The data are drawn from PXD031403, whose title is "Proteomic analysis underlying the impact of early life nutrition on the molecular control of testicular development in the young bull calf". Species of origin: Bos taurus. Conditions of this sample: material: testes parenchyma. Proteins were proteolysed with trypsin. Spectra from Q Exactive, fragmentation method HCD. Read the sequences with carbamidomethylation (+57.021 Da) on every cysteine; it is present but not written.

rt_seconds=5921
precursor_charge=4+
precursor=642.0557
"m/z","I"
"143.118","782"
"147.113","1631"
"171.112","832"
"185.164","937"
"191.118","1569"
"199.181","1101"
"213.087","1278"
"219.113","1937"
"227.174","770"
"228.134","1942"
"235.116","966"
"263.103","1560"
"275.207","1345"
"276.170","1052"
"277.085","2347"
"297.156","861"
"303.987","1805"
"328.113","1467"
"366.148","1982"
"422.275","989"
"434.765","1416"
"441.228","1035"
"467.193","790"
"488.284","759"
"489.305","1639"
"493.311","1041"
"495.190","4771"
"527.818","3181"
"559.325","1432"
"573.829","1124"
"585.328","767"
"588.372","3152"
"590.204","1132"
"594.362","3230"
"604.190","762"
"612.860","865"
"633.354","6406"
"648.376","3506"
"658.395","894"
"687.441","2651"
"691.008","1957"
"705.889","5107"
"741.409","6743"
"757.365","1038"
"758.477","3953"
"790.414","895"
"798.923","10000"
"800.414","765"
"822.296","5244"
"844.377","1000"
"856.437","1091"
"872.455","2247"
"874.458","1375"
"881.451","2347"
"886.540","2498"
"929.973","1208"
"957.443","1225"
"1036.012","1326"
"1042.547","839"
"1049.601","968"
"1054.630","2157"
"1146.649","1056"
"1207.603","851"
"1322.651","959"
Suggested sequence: FAM[+15.9949]EPDDFDADALRDFVTAFKK
Probability: 99%
Competing matches: -
PTMs: oxidation on M3 | Formula: C116H169N27O37S | Mass error: +1.7 ppm | Cleavages seen: 15 of 21 | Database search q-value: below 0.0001 | From protein: Protein disulfide-isomerase A4 (PDIA4, Q29RV1) | Residues: 484-505 | Protein's organism: Bos taurus | Observed mass: 2564.194 Da
Fragment ions: 147.113 y1; 191.118 a2; 213.087 int PD; 219.113 b2; 263.103 int DF; 275.207 y2; 276.170 int FK; 277.085 int M[+15.9949]E; 328.113 int PDD; 366.148 b3; 422.275 y3; 467.193 a4; 493.311 y4; 495.190 b4; 594.362 y5; 612.860 y10^2; 648.376 y11^2; 691.008 y18^3; 705.889 y12^2; 741.409 y13^2; 790.414 y14-NH3^2; 798.923 y14^2; 822.296 b7; 872.455 y15^2; 929.973 y16^2; 1036.012 y18^2